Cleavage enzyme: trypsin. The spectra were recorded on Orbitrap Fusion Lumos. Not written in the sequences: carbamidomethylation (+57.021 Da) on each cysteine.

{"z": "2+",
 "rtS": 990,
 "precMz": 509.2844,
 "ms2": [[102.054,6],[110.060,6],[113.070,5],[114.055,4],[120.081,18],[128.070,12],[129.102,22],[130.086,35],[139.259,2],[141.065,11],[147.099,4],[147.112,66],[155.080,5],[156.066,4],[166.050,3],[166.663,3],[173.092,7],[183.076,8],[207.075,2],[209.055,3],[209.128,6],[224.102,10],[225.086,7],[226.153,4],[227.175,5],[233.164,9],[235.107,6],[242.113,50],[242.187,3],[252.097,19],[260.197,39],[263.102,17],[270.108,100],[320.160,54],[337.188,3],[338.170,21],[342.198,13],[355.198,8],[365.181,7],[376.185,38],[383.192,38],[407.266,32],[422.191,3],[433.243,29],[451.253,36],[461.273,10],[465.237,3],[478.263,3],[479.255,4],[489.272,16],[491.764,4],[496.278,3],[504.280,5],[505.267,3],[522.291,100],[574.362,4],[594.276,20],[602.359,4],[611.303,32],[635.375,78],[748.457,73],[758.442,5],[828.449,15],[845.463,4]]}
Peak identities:
102.054  imm. E
120.081  imm. F
129.102  y1-H2O
130.086  y1-NH3
147.112  y1
155.080  b2
235.107  int. DF-CO
242.187  y2-H2O
260.197  y2
263.102  int. DF
355.198  a4
365.181  b4-H2O
376.185  int. LDF
383.192  b4
407.266  y3
478.263  b5-H2O
489.272  int. LDFI
496.278  b5
504.280  y4-H2O
505.267  y4-NH3
522.291  y4
611.303  b6
635.375  y5
Peptide: GPEVLDFIK
Confidence: 99%
Modified residues: none | Chemical formula: C48H76N10O14 | Monoisotopic mass: 1016.5542 Da | Error: -0.0 ppm | Bonds covered: 6 of 8 | Measured neutral mass: 1016.554 Da | Residues the ladder does not order: G1-P2, E3-V4